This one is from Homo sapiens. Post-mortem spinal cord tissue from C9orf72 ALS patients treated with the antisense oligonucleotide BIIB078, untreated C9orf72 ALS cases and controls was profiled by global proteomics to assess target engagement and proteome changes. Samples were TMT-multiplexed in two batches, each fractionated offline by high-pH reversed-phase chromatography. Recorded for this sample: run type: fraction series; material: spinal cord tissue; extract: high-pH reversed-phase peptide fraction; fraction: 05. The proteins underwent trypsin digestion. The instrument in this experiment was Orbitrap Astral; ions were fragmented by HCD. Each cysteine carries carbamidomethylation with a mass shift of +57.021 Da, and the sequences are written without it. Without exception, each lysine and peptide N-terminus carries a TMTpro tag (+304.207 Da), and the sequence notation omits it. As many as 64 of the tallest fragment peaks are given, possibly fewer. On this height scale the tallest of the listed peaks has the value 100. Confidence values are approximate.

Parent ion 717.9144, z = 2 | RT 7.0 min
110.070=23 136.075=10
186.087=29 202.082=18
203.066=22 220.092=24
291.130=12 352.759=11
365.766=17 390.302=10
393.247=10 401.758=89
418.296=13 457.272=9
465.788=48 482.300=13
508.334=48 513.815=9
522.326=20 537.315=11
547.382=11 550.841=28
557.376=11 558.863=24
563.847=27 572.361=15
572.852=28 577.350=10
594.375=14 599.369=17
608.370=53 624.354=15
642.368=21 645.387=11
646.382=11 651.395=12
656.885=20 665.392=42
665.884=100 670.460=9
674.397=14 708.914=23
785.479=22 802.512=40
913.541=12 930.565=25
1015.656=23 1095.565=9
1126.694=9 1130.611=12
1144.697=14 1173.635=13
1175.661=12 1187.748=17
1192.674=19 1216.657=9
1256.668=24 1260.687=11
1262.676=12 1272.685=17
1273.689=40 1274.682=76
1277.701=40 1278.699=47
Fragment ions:
  220.092 y2 +NS
  291.130 y3 +A
  418.296 b1 +L
  802.512 b4 +RLD
  930.565 b5 +Q
  465.788 b5(2+)
  522.326 b6(2+) +L
  1144.697 b7 +T
  572.852 b7(2+)
  608.370 b8(2+) +A
  665.392 b9(2+) +N
  202.082 y2-18
  203.066 y2-17
  557.376 b2-17
  670.460 b3-17
  785.479 b4-17
  913.541 b5-17
  457.272 b5-17(2+)
  513.815 b6-17(2+)
  1126.694 b7-18
  563.847 b7-18(2+)
  599.369 b8-18(2+)
  656.885 b9-17(2+)
  390.302 a1
  708.914 prec-18(2+)
Rank 1: LRLDQLTANS
Reliability: confident
Close rivals: none
PTMs: only the fixed ones
Calculated mass: 1433.8163 Da
Precursor mass error: -1.4 ppm
Cleavages seen: 7 of 9
Cleavage: one end was not made by the enzyme